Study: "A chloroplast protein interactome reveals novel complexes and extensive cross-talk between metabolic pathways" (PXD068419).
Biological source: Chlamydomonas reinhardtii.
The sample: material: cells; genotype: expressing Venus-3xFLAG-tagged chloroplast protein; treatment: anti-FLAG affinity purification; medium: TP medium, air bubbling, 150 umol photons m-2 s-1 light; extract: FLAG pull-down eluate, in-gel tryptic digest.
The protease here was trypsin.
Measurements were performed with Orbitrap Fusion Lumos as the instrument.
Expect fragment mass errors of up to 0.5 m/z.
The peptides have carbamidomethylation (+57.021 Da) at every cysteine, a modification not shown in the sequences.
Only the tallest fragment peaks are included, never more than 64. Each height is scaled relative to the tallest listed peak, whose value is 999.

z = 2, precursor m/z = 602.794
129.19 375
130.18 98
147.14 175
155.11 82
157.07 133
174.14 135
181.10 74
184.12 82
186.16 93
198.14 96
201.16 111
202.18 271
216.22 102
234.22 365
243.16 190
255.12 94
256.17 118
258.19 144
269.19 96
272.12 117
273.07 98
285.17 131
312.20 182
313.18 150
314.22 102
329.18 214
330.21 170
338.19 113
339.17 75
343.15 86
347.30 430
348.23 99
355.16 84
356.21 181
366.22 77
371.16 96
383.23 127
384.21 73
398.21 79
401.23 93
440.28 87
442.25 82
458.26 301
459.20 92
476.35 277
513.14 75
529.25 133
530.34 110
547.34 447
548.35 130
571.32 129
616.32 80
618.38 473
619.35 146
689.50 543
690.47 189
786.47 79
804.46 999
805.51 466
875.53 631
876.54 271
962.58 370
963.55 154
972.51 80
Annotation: b(2) or y(1)-H2O 129.19, y(1) 147.14, y(2)-H2O 216.22, y(2) 234.22, b(3) 243.16, b(4)-H2O 312.20, b(4) 330.21, y(3) 347.30, b(5)-H2O 383.23, b(5) 401.23, y(4) 476.35, y(5) 547.34, y(5) M+1 548.35, y(6) 618.38, y(6) M+1 619.35, y(7) 689.50, y(7) M+1 690.47, y(8)-H2O 786.47, y(8) 804.46, y(8) M+1 805.51, y(9) 875.53, y(9) M+1 876.54, y(10) 962.58, y(10) M+1 963.55
Rank 1: GANSADAAAELSK
Est. probability: 99%
Other contenders: -
Theoretical neutral mass: 1203.5731 Da
Backbone bonds with an ion: 10 of 12
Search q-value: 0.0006
Protein: Uncharacterized protein (CHLRE_07g350950v5, A0A2K3DLC4)